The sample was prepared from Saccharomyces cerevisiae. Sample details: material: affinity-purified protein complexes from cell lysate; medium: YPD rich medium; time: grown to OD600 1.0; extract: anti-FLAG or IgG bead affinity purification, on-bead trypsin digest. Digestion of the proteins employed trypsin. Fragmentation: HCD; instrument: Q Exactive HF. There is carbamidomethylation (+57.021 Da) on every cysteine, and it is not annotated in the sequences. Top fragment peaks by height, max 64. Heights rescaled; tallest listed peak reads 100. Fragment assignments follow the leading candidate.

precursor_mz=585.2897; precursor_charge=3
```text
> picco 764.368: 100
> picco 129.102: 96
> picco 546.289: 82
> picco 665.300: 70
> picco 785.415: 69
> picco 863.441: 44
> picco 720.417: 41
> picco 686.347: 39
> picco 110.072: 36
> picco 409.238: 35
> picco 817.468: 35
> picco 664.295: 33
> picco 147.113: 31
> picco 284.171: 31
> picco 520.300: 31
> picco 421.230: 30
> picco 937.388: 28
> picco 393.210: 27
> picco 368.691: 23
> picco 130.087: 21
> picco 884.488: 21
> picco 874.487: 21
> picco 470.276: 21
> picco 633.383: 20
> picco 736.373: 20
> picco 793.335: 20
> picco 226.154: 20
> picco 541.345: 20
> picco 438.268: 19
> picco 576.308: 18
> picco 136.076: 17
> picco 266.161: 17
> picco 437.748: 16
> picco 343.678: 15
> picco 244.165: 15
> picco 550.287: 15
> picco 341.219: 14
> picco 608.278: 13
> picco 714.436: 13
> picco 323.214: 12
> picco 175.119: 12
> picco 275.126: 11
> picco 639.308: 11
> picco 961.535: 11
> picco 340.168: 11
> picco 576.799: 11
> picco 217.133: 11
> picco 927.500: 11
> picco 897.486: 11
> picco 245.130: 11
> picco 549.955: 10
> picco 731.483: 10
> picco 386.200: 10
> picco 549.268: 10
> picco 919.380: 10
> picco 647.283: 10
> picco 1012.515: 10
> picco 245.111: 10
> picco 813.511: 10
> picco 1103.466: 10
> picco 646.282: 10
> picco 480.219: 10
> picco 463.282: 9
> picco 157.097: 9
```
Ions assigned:
147.11  y1
284.17  y2
421.23  y3
520.30  y4
633.38  y5
720.42  y6
817.47  y7
409.24  y7++
874.49  y8
437.75  y8++
386.20  b3
549.27  b4
664.30  b5
793.34  b6
937.39  b8
129.10  y1-H2O
130.09  y1-NH3
266.16  y2-H2O
646.28  b5-H2O
919.38  b8-H2O
1103.47  b10-H2O
110.07  immonium H
136.08  immonium Y
ID: KQEYDESGPSIVHHK
How sure: 0.99
Close rivals: none found
Chemical formula: C76H116N22O26
Calculated monoisotopic mass: 1752.8431 Da
Precursor mass error: +2.4 ppm
Bonds covered: 12 of 14
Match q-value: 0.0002
Taxon: Saccharomyces cerevisiae
Measured neutral mass: 1752.847 Da